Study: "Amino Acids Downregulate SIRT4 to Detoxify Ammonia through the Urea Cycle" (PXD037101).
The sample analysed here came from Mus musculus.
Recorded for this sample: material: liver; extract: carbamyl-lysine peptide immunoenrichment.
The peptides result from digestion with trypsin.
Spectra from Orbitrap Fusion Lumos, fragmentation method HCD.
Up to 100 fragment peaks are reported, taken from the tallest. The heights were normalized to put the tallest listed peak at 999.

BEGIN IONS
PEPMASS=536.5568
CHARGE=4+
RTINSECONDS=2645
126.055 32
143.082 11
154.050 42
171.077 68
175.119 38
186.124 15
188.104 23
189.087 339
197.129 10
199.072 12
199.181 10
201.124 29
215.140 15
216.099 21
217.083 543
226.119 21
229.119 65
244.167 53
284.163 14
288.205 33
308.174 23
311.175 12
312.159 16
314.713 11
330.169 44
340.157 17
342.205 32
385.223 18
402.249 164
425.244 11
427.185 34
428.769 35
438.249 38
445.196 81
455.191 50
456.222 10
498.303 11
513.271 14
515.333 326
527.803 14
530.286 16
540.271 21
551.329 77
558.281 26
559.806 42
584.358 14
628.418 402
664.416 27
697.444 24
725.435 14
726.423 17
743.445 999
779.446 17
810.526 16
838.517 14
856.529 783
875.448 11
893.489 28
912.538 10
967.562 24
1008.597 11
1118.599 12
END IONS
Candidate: NTILVK(cam)WLPQNDLLGHPK
Match probability: 0.40
Peak identities:
  551.329 y5
  244.167 y2
  559.806 y10^2+
  438.249 y4
  893.489 y8
  664.416 y6
  188.104 a2
  216.099 b2
  779.446 y7
  312.159 b3-NH3
  1118.599 y10
  199.072 b2-NH3
  311.175 b3-H2O
  425.244 b4-NH3
  1008.597 b8-NH3
  912.538 b7